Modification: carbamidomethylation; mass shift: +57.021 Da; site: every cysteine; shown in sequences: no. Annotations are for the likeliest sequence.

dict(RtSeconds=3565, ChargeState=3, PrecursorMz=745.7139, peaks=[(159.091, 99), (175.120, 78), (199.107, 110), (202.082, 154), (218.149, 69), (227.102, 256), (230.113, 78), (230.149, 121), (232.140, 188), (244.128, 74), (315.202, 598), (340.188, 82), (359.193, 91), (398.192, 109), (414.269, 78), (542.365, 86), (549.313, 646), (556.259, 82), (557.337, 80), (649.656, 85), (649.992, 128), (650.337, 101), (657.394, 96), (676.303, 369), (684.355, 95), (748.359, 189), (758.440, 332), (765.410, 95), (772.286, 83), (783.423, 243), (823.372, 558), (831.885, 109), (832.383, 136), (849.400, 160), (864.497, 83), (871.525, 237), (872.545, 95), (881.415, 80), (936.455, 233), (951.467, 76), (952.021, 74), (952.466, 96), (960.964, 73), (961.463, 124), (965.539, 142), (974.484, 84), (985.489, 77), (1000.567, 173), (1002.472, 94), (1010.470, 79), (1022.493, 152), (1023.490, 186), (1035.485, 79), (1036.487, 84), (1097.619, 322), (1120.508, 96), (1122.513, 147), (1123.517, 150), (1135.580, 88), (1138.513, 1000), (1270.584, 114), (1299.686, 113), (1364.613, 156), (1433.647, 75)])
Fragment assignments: 218.149 -> y(2); 315.202 -> y(3); 414.269 -> y(4); 542.365 -> y(5); 657.394 -> y(6); 758.440 -> y(7); 871.525 -> y(8); 1000.567 -> y(9); 1097.619 -> y(10); 549.313 -> y(10)^2+; 1299.686 -> y(12); 650.337 -> y(12)^2+; 676.303 -> b(5); 823.372 -> b(6); 936.455 -> b(7); 1023.490 -> b(8); 1138.513 -> b(9); 1364.613 -> b(11); 960.964 -> b(16)^2+; 1120.508 -> b(9)-H2O; 952.466 -> b(16)-NH3^2+; 199.107 -> internal PE-CO; 227.102 -> internal PE; 244.128 -> internal DK; 340.188 -> internal PEL; 556.259 -> internal PELTD; 684.355 -> internal PELTDK; 961.463 -> b(16)^2+ iso1
Leading candidate: ERENFFLSDPELTDKVPAK - 99%
PTMs: none
Mass error: -0.9 ppm
Explained intensity: 62%
Bond coverage: 13 of 18
Source protein: Acyl-coenzyme A oxidase (A0A7M7G294)
Precursor neutral mass: 2234.120 Da
Order taken from the database: E1-F5, A18-K19
Further peaks fit a co-eluting peptide: TKELVTQYFSWTGTDKDGR [z=3] - 175.120 -> y(1); 230.149 -> b(2); 232.140 -> y(2); 359.193 -> b(3); 748.359 -> y(7); 849.400 -> y(8); 1035.485 -> y(9); 1122.513 -> y(10)

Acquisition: The sample under study is from Nasonia vitripennis. Proteolytic enzyme: trypsin. Tandem mass spectra were obtained on Q Exactive HF.